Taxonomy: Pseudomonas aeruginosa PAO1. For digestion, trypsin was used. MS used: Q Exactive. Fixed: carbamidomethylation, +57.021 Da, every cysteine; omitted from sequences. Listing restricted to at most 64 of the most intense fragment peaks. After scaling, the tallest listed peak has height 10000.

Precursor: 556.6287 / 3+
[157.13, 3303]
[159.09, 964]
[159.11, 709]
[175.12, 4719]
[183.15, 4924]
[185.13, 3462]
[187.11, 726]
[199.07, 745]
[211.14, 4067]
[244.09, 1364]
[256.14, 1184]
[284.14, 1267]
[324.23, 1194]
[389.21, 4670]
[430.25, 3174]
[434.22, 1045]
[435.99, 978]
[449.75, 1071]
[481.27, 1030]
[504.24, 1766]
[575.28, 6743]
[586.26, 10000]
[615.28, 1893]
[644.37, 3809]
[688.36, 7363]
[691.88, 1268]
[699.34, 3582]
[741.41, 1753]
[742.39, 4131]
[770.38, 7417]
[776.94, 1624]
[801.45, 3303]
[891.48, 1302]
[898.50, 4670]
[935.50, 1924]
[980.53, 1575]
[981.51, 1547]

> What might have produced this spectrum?
QRGEDIAPLLADVDR, firm

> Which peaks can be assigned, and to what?
157.13,internal-IA-CO
175.12,y1
183.15,internal-PL-CO
185.13,internal-IA
211.14,internal-PL
324.23,internal-PLL
389.21,y3
434.22,b8++
449.75,y8++
504.24,y4
575.28,y5
586.26,b5
688.36,y6
699.34,b6
770.38,b7
801.45,y7
898.50,y8
980.53,b9

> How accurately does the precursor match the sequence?
Compared with the calculated m/z (556.6286), the error amounts to +0.3 ppm.

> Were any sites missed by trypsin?
1, namely after R2.

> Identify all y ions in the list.
y1, y3, y4, y5, y6, y7 and y8.

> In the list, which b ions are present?
b5, b6, b7, b8 and b9.